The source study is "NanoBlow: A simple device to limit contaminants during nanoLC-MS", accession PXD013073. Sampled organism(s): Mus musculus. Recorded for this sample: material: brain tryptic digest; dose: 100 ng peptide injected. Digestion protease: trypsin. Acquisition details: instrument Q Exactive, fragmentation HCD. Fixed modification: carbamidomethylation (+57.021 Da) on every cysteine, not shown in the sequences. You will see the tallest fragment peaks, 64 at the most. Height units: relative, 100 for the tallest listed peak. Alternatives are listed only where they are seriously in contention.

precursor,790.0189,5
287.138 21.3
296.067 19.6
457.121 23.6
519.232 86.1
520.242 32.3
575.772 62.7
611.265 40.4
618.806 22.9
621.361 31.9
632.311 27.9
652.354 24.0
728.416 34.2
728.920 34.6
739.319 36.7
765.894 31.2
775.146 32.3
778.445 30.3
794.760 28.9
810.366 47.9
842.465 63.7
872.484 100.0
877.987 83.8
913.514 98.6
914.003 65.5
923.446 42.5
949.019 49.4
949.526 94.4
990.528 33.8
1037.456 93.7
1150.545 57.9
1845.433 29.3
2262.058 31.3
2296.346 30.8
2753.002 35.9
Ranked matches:
- QVHDEEVAELLATLQASSQAAAEVDVAVAKPDLTSALR, good, 90%
Mass error: +6.3 ppm
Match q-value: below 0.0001
Protein: Alpha-internexin (Ina, P46660)
Species: Mus musculus
Precursor neutral mass: 3945.058 Da
Residues the ladder does not order: Q1-E9, A12-Q19, E23-V24, D25-V26, A27-K30, P31-R38
Fragment assignments: [(287.138, "QAS internal"), (519.232, "b9(2+)"), (575.772, "b10(2+)"), (621.361, "y12(2+)"), (632.311, "b11(2+)"), (728.416, "y14(2+)"), (728.920, "y14(2+) isotope"), (765.894, "b14-H2O(2+)"), (842.465, "y16(2+)"), (872.484, "y8"), (877.987, "y17(2+)"), (913.514, "y18(2+)"), (949.019, "y19(2+)"), (949.526, "y19(2+) isotope"), (1037.456, "b9"), (1150.545, "b10")]